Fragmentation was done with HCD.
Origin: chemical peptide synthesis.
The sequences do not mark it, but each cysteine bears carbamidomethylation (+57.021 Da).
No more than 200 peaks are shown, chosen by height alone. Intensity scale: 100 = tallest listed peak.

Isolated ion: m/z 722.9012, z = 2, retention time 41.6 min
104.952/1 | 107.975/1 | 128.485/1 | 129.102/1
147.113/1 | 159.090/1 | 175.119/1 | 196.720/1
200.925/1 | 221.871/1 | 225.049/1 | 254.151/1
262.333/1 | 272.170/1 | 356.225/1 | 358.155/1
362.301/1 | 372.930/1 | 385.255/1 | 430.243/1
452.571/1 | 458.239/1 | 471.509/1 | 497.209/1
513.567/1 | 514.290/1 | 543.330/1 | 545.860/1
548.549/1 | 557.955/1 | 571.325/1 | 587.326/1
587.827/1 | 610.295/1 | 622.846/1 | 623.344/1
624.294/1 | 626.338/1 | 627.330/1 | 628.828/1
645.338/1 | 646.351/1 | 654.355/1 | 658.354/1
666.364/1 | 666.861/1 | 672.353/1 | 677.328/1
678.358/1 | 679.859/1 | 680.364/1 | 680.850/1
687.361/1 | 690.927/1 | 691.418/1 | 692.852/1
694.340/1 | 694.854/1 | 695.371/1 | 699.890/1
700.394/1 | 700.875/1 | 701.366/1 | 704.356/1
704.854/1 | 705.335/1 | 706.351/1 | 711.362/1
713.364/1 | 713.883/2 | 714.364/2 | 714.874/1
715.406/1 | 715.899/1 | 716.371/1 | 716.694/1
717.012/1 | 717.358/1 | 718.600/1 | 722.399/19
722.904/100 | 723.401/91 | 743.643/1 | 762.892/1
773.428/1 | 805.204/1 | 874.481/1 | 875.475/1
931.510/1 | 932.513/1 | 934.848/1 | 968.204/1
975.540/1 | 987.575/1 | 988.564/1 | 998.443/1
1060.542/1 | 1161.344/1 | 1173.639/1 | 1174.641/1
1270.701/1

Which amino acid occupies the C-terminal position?
Arginine, i.e. R.

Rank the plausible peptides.
ISAWITKMEIPR
Conf.: 99%

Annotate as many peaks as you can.
159.090,Imm-W
175.119,y(1)
254.151,b(3)-H2O
272.170,y(2)
385.255,y(3)
430.243,a(4)
458.239,b(4)
514.290,y(4)
543.330,a(5)
571.325,b(5)
587.326,b(10)²⁺
587.827,b(10)²⁺ M+1
622.846,y(10)²⁺
623.344,y(10)²⁺ M+1
627.330,y(5)-H2O
645.338,y(5)
654.355,b(6)-H2O
666.364,y(11)²⁺
666.861,y(11)²⁺ M+1
722.904,prec²⁺
723.401,prec²⁺ M+1
773.428,y(6)
874.481,y(7)
931.510,b(8)
932.513,b(8) M+1
987.575,y(8)
1060.542,b(9)
1173.639,b(10)
1174.641,b(10) M+1
1270.701,b(11)

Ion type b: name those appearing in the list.
b4, b5, b8, b9, b10 and b11.